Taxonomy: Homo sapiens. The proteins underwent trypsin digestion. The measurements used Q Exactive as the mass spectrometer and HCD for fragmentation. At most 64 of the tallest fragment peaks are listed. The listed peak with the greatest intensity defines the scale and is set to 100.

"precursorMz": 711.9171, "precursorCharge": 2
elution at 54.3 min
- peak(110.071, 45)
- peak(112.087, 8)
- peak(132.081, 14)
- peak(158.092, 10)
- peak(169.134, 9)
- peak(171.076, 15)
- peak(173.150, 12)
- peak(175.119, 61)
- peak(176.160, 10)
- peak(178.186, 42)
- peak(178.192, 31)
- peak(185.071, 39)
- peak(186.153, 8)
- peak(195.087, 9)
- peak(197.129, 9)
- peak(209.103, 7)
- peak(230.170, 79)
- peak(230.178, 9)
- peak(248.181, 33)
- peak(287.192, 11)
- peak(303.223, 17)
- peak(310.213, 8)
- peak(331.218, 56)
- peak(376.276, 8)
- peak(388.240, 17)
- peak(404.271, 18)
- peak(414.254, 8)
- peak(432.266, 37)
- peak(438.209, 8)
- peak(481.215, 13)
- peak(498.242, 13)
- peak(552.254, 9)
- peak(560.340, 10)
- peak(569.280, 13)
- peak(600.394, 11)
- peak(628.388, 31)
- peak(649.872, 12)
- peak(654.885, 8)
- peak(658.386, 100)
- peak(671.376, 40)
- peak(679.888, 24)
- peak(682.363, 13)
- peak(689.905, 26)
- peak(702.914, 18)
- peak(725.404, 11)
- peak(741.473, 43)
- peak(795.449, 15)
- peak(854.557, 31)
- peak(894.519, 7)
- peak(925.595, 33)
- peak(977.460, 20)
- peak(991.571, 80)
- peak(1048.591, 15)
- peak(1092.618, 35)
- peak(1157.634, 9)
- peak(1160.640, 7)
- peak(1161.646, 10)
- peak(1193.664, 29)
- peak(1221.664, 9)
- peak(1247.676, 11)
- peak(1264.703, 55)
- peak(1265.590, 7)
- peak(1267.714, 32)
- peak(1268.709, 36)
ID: [TMT6plex]-TTPVLLAHGER, 99%
Formula: C60[13C]4H108N17[15N]O18
Protein: 26S proteasome non-ATPase regulatory subunit 2 (PSMD2, Q13200)
Residues: 869-879
Precursor neutral mass: 1421.820 Da
Peptide ends: one end was not made by the enzyme
Assignments: {"imm H": 110.071, "imm R-NH3": 112.087, "y_1-NH3": 158.092, "int(PV-CO)": 169.134, "y_1": 175.119, "int(HG)": 195.087, "int(PV)": 197.129, "int(AH)": 209.103, "intact tag": 230.170, "a_1": 303.223, "int(PVL)": 310.213, "b_1": 331.218, "a_2": 404.271, "b_2-H2O": 414.254, "b_2": 432.266, "y_4-NH3": 481.215, "y_4": 498.242, "y_5-NH3": 552.254, "b_9++": 560.340, "y_5": 569.280, "a_4": 600.394, "b_4": 628.388, "y_6": 682.363, "precursor-H2O++": 702.914, "b_5": 741.473, "y_7": 795.449, "b_6": 854.557, "y_8": 894.519, "b_7": 925.595, "y_9": 991.571, "y_10": 1092.618}